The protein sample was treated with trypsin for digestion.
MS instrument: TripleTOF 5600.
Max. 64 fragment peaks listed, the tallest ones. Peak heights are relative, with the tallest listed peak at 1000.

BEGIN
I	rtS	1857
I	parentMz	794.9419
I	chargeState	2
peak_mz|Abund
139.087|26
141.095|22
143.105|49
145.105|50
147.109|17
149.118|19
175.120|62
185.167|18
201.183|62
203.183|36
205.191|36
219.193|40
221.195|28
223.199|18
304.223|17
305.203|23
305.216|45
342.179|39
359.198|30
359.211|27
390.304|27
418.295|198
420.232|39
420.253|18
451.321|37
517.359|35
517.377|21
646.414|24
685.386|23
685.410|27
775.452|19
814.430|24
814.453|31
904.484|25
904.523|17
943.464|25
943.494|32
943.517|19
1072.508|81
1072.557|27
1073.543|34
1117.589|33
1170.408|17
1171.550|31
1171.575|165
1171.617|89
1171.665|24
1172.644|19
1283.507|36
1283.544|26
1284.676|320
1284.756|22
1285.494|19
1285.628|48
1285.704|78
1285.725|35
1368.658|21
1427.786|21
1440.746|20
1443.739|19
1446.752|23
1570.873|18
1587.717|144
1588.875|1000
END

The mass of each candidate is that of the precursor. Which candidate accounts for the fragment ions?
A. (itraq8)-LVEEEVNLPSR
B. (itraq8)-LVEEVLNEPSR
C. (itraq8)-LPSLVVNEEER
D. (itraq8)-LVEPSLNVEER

The answer is A.

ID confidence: very high
Fragment ions:
y(1) 175.120
y(3)-NH3 342.179
y(3) 359.198
a(1) 390.304
b(1) 418.295
b(2) 517.359
b(3) 646.414
y(6) 685.410
b(4) 775.452
y(7) 814.430
b(5) 904.484
y(8) 943.494
y(9) 1072.508
b(7) 1117.589
y(10) 1171.575
precursor 1588.875